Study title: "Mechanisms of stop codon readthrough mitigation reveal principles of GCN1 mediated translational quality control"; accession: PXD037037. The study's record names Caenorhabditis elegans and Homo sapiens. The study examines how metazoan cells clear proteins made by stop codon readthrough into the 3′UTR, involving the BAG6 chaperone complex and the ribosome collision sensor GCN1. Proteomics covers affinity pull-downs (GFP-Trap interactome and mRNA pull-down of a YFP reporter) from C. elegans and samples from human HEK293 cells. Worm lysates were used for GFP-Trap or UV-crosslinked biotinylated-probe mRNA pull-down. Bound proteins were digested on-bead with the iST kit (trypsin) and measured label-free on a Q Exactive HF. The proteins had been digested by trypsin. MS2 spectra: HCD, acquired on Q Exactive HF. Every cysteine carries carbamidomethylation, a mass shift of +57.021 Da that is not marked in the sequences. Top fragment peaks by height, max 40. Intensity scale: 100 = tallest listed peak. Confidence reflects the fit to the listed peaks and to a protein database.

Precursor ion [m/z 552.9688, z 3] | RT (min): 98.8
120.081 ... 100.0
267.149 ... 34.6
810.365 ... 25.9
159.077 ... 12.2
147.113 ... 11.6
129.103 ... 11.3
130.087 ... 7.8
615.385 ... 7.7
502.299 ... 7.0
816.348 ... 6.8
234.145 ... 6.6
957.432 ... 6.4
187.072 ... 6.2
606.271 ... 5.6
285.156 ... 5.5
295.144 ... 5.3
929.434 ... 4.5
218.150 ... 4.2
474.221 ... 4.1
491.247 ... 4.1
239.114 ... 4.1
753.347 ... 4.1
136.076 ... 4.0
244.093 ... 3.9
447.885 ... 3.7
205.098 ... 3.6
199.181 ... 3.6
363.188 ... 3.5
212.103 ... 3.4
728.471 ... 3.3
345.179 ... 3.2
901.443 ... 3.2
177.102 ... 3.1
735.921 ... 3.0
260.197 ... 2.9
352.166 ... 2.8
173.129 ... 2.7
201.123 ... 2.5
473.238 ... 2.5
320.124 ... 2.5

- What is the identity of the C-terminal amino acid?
  Lysine (K)

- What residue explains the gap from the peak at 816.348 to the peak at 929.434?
  A gap of 113.086 fits leucine or isoleucine (L/I), residue mass 113.084.

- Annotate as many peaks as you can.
  147.113 -> y1 +K, 218.150 -> y2 +A, 502.299 -> y5 +GNL, 615.385 -> y6 +L, 728.471 -> y7 +I, 735.921 -> y13++, 187.072 -> b2 +DA, 816.348 -> b7, 929.434 -> b8 +I, 129.103 -> y1-H2O, 130.087 -> y1-NH3, 201.123 -> y2-NH3, 159.077 -> a2, 901.443 -> a8, 285.156 -> internal-LGN

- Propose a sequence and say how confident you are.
  DAEERSQIILGNLAK (firm)
Apparently also in the isolation window: FFGFDQESK/2 at m/z 552.75, with 234.145 -> y2, 295.144 -> b2, 352.166 -> b3, 363.188 -> y3, 491.247 -> y4, 606.271 -> y5, 753.347 -> y6, 810.365 -> y7, 957.432 -> y8